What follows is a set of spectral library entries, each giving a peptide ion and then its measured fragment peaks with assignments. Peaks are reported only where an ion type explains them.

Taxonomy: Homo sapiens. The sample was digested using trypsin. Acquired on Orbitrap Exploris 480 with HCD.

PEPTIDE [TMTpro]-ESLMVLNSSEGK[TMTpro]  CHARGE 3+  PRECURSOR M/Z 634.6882
202.082|7.2 internal NS
228.134|6.1 internal LN
305.214|15.4 cleaved tag
434.257|13.5 b1
451.320|29.0 y1
508.341|46.3 y2
521.286|11.7 b2
616.362|6.5 b3-H2O
619.374|5.2 y3-H2O
637.384|16.9 y3
724.416|13.3 y4
737.419|7.6 a4
765.413|100.0 b4
811.446|9.4 y5
836.487|4.5 a5
864.482|44.8 b5
925.490|5.0 y6
977.565|5.4 b6
Confidence: 99%

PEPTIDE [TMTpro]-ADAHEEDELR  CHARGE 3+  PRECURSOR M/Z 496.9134
110.071|100.0 H immonium
112.087|17.0 R-NH3 immonium
158.092|23.9 y1-NH3
175.119|56.5 y1
288.203|11.4 y2
305.215|21.8 cleaved tag
417.245|10.4 y3
491.276|12.2 b2
661.314|8.7 y5
790.358|18.8 y6
Confidence: 99%

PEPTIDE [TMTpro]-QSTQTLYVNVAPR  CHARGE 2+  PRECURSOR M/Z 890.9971
136.076|41.8 Y immonium
175.119|40.6 y1
255.145|86.1 y2-NH3
272.172|66.4 y2
305.214|42.8 cleaved tag
326.182|24.4 y3-NH3
343.209|38.3 y3
405.278|35.3 a1
433.273|97.2 b1
442.277|32.3 y4
520.305|34.1 b2
539.293|30.1 y5-NH3
556.320|32.0 y5
655.388|25.8 y6
749.412|37.2 b4
818.451|40.2 y7
850.458|57.5 b5
931.536|30.6 y8
963.543|67.4 b6
1032.583|44.0 y9
1126.606|42.8 b7
1160.642|38.2 y10
1261.690|41.1 y11
1348.722|100.0 y12
Confidence: 99%